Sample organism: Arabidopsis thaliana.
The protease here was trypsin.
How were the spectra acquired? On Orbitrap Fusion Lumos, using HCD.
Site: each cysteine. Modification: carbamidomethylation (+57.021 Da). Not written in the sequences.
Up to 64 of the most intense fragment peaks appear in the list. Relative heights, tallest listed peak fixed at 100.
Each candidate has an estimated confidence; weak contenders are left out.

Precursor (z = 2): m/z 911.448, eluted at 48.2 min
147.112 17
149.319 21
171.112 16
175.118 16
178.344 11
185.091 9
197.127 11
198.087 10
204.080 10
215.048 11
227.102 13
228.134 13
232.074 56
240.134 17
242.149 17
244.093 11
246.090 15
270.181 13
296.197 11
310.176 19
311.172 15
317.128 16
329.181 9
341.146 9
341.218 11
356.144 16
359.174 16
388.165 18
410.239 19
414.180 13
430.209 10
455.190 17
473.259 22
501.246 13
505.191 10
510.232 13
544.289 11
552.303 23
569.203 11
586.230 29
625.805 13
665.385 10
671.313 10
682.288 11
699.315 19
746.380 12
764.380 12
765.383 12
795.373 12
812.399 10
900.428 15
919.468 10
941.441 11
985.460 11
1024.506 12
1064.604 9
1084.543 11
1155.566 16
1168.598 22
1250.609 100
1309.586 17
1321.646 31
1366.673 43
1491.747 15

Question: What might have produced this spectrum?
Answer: ACVGLAPENNMILEYK, 0.99

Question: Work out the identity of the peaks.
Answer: 147.11 [y1 +K] | 310.18 [y2 +Y] | 552.30 [y4 +LE] | 665.39 [y5 +I] | 1024.51 [y8 +NNM] | 1250.61 [y10 +PE] | 625.81 [y10^2] | 1321.65 [y11 +A] | 1491.75 [y13 +GL] | 746.38 [y13^2] | 232.07 [b2 +AC] | 388.17 [b4 +VG] | 501.25 [b5 +L] | 204.08 [a2] | 242.15 [int. GLA] | 270.18 [int. VGL] | 317.13 [int. CVG] | 341.15 [int. PEN] | 341.22 [int. VGLA] | 359.17 [int. NMI] | 430.21 [int. CVGL] | 455.19 [int. PENN] | 586.23 [int. PENNM] | 699.32 [int. PENNMI]

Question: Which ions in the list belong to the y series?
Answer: y1, y2, y4, y5, y8, y10, y11 and y13.